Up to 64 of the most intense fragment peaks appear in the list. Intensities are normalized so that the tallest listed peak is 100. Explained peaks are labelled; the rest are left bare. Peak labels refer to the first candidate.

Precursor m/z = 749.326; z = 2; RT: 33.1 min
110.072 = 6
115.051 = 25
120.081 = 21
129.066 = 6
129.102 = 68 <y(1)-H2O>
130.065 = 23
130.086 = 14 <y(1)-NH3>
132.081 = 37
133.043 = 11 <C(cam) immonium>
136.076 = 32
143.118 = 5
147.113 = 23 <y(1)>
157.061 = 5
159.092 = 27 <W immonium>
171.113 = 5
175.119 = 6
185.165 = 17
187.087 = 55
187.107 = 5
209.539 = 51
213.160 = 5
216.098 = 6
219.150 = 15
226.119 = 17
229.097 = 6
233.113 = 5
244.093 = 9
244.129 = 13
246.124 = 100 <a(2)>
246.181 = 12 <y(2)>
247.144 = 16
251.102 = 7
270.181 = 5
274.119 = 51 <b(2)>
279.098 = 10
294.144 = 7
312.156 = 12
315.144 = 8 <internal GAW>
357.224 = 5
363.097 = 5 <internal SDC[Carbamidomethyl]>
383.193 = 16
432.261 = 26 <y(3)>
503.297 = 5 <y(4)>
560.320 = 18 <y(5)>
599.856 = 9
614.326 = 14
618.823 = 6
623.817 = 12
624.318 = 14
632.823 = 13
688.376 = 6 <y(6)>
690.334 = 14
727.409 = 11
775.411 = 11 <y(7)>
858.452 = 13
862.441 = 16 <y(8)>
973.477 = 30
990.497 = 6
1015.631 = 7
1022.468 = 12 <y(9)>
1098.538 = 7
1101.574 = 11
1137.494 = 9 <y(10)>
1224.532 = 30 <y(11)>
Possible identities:
1. SWSDC[Carbamidomethyl]SSQGAWVK (prob. 0.99)
PTMs: carbamidomethylation on C5 | Chemical formula: C64H92N18O22S | Measured neutral mass: 1496.637 Da | Residues whose order the peaks leave open: S1-W2

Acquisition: Sample origin: Macrostomum lignano. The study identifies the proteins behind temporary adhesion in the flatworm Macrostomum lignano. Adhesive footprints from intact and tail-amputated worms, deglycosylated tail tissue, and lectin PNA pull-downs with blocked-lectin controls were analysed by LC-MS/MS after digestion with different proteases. The sample: strain: DV1. The proteins were cleaved with trypsin. Fragment spectra were generated by HCD and measured on Q Exactive.